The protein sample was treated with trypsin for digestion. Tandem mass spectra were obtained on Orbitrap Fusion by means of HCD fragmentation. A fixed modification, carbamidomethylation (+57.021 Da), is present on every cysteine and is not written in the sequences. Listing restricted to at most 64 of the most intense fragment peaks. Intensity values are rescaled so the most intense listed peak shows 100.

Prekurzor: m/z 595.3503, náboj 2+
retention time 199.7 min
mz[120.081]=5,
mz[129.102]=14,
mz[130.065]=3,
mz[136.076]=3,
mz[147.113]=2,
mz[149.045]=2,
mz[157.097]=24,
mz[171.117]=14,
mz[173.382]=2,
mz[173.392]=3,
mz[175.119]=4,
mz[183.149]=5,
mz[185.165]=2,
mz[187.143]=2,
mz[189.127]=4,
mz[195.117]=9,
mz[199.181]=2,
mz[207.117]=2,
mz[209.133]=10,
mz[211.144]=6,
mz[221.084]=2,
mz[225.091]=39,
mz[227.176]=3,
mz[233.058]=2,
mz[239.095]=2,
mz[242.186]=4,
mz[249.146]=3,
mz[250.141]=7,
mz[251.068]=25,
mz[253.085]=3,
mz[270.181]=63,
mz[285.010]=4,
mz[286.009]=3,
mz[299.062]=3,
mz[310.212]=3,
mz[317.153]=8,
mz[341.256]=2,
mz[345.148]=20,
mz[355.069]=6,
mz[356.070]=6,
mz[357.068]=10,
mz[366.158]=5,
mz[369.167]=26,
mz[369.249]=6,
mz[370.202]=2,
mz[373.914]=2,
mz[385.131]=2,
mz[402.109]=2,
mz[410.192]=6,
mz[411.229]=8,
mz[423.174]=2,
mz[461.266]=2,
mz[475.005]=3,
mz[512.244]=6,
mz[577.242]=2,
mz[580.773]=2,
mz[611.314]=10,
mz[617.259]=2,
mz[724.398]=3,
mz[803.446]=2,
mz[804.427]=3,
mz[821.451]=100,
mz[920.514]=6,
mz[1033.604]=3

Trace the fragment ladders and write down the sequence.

Taking the precursor at m/z 595.3503 with its charge of 2+, we get a neutral mass of 1188.686 Da.

Here is the y series, read from the C-terminus and starting from water plus a proton (19.018):
y1 175.119: +156.101 = R
y ion 512.244: +337.125 = residues not identified by this step
y ion 611.314: +99.070 = V
y ion 724.398: +113.084 = L/I
y ion 821.451: +97.053 = P
y ion 920.514: +99.063 = V
y ion 1033.604: +113.090 = L/I
What is left from the last y ion to MH+: 156.09 = perhaps R, or G + V (order unknown)

b series, read from the N-terminus, starting from a proton (1.007):
b ion 157.097: +156.090 = perhaps R, or G + V (order unknown)
b ion 270.181: +113.084 = L/I
b ion 369.249: +99.068 = V

So far the sequence reads [156.090 Da]LVPLV[337.125 Da]R, with masses in place of the unread parts. L is written for L/I.

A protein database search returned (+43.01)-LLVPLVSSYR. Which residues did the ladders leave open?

Gap 156.090 -> (+43.01)-L (156.090)
Gap 337.125 -> SSY (337.127)
Whole peptide: calculated 1188.687 Da, measured 1188.686.

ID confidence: 0.90
Marked peaks: 821.451 -> y7, 270.181 -> b2, 157.097 -> b1, 129.102 -> a1, 611.314 -> y5, 411.229 -> y7²⁺, 920.514 -> y8, 512.244 -> y4, 211.144 -> int. PL, 369.249 -> b3, 183.149 -> int. PL-CO, 242.186 -> a2, 175.119 -> y1, 724.398 -> y6, 804.427 -> y7-NH3, 136.076 -> imm Y, 310.212 -> int. LVP, 1033.604 -> y9, 341.256 -> a3, 803.446 -> y7-H2O